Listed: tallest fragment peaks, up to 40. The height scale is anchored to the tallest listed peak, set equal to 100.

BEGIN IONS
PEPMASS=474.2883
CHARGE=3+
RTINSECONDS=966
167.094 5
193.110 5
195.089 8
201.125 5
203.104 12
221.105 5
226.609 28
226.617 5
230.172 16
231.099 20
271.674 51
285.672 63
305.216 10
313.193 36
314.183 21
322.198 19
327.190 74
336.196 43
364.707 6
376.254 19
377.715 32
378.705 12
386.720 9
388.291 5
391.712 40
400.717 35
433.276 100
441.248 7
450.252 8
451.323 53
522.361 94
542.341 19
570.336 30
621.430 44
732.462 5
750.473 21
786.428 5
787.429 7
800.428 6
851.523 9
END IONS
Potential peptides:
1) (+304.21)-AGHTEVAK(+304.21) (99%)
Modifications: a TMTpro tag on the N-terminus and a TMTpro tag on K8 | Formula: C50[13C]14H107N13[15N]4O18 | Calculated mass: 1419.8331 Da | Bond coverage: 7 of 7 | Source protein: Ankyrin-1 (Ank1, Q02357) | Protein's organism: Mus musculus | Precursor neutral mass: 1419.843 Da | Order not fixed by the main ion series: none
Interpreted peaks:
* 167.094 = int(GH-CO)
* 195.089 = int(GH)
* 203.104 = int(TE-CO)
* 231.099 = int(TE)
* 285.672 = b3++
* 305.216 = tag ion
* 327.190 = b4-H2O++
* 336.196 = b4++
* 376.254 = b1
* 391.712 = b5-H2O++
* 400.717 = b5++
* 433.276 = b2
* 441.248 = b6-H2O++
* 450.252 = b6++
* 451.323 = y1
* 522.361 = y2
* 542.341 = a3
* 570.336 = b3
* 621.430 = y3
* 732.462 = y4-H2O
* 750.473 = y4
* 800.428 = b5
* 851.523 = y5

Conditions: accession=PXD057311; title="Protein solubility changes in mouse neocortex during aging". Organism of origin: Mus musculus. Sample conditions: run type: fraction series; material: neocortex; fraction: basic pH fraction 64. The digesting enzyme was trypsin. Fragment spectra were generated by HCD and measured on Orbitrap Exploris 480.